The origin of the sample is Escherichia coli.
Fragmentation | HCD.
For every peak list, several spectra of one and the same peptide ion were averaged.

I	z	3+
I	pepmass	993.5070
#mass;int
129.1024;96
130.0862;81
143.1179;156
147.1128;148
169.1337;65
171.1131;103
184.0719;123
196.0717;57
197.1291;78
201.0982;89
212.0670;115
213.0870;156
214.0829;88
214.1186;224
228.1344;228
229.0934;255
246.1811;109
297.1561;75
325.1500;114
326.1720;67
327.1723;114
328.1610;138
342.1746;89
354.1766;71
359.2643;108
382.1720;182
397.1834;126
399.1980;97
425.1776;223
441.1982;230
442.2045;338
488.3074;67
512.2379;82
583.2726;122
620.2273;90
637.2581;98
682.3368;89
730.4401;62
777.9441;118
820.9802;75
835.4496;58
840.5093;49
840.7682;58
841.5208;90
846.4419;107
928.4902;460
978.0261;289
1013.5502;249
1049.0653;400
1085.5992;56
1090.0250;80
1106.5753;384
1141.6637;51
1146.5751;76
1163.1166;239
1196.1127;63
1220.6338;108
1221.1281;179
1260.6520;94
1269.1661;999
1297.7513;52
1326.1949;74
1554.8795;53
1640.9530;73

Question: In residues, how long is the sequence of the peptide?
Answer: 27 residues in total.

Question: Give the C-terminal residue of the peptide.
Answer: Lysine [K].

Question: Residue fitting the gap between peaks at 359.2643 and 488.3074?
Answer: For a gap of 129.0431, the match is glutamate (E), with residue mass 129.0426.

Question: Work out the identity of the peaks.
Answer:
ion	m/z
y23^2	1269.17
y16^2	928.49
y19^2	1049.07
y20^2	1106.58
b4	442.20
y17^2	978.03
internal NN	229.09
y18^2	1013.55
y21^2	1163.12
internal PDLD	441.20
internal LN	228.13
b2	214.12
b4-NH3	425.18
y22^2 isotope	1221.13
internal PD	213.09
internal AV-CO	143.12
y1	147.11
b3	328.16
internal PDLDAA	583.27
y13^2	777.94
y2	246.18
y3	359.26
y22^2	1220.63
internal AV	171.11
b6-NH3	637.26
y1-H2O	129.10
y23-NH3^2	1260.65
internal NN-CO	201.10
internal LNN	342.17
internal PDLDA	512.24
y1-NH3	130.09
y4	488.31
internal PDL	326.17
y6	730.44
y13	1554.88

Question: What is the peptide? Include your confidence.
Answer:
* (carb)-GLNNPDLDAAVGEDLAQQLRDELELVK | 99%

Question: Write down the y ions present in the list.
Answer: y1, y2, y3, y4, y6, y13, y16, y17, y18, y19, y20, y21, y22 and y23.